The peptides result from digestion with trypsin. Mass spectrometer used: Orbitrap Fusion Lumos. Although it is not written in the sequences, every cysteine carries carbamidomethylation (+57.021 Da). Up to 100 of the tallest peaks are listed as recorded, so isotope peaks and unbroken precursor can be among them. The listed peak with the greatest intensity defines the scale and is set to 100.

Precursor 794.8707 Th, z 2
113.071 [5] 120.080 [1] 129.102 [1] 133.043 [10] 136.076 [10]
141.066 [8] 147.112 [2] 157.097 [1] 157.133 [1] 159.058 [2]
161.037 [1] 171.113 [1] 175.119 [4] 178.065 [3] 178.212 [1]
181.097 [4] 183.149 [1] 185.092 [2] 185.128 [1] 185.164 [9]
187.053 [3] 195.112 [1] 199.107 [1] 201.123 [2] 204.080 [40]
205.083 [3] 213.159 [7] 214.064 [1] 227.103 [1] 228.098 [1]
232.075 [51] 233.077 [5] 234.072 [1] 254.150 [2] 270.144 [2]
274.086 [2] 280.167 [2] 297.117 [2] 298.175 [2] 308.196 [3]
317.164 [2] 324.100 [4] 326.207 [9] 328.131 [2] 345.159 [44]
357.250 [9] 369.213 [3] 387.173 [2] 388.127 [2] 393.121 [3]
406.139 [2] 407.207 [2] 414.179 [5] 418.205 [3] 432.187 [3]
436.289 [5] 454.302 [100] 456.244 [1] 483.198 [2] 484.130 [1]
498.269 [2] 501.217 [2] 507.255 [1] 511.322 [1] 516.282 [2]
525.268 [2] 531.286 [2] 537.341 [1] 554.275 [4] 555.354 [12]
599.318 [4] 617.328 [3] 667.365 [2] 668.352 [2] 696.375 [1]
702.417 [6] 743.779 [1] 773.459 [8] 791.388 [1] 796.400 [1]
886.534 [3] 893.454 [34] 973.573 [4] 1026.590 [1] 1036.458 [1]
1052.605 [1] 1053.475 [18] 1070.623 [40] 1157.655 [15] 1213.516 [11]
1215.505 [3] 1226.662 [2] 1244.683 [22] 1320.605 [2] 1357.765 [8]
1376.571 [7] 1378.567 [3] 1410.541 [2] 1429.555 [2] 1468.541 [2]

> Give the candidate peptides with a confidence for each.
  VLYCCPEIFTMR, probability 99%

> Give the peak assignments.
120.08 is immonium F, 133.04 is immonium C(cam), 136.08 is immonium Y, 175.12 is y1, 185.16 is a2, 213.16 is b2, 407.21 is y3, 554.28 is y4, 667.37 is y5, 893.45 is y7, 1036.46 is y8-17, 1053.48 is y8, 1213.52 is y9, 1376.57 is y10